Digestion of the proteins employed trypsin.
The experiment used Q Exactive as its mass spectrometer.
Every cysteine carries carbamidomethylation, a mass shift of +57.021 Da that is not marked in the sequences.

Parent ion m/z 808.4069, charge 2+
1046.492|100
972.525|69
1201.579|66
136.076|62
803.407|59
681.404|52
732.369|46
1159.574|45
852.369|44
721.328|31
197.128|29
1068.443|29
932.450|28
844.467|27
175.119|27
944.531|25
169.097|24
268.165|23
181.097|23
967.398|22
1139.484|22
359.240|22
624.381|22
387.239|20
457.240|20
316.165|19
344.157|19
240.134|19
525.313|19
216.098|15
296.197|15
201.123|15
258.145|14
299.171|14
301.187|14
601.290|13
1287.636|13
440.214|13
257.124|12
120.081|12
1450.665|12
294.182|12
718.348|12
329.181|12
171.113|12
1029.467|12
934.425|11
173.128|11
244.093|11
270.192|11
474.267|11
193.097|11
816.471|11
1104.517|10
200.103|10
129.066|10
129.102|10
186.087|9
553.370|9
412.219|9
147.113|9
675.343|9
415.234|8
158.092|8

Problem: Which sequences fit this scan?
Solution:
1. VPAFPGLTDANTEQR (confidence 0.99)

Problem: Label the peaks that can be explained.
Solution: F immonium at 120.081, y1-NH3 at 158.092, y1 at 175.119, b2 at 197.128, b3 at 268.165, a4 at 387.239, b4 at 415.234, y11++ at 601.290, y6 at 718.348, y8 at 934.425, y10 at 1104.517, y11 at 1201.579

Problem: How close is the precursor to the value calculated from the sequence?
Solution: By calculation the m/z is 808.4074, which means an error of -0.6 ppm.

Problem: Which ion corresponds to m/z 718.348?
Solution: m/z 718.348 is assigned as y6, that is, the last 6 residues (ANTEQR), charge 1+.